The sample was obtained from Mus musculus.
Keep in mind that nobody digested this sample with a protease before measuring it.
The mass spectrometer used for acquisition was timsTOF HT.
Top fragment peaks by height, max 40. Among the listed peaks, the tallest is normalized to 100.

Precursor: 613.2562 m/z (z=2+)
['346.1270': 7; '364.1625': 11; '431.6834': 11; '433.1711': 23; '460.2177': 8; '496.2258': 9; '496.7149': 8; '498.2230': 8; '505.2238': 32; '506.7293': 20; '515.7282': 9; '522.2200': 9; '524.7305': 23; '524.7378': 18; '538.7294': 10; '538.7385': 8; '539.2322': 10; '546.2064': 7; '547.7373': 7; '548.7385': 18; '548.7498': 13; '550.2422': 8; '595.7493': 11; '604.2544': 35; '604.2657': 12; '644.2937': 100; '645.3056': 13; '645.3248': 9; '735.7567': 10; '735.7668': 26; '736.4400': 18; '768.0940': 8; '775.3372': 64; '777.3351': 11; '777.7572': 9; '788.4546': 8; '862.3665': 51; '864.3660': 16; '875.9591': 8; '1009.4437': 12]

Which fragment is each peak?
644.29 is y6 | 775.34 is y7 +M | 862.37 is y8 +S | 431.68 is y8++ | 1009.44 is y9 +F | 505.22 is y9++ | 548.74 is y10++ +S | 538.73 is b10++ | 496.71 is y9-NH3++ | 433.17 is b4-H2O | 864.37 is b8-H2O | 604.25 is parent-H2O++ | 539.23 is b10++ M+1

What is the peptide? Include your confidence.
  ESFSMGSRGHM (prob. 99%)

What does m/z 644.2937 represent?
The identity of the m/z 644.2937 peak is y6: the last 6 residues (GSRGHM), charge 1+.

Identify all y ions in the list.
y6, y7, y8, y9 and y10.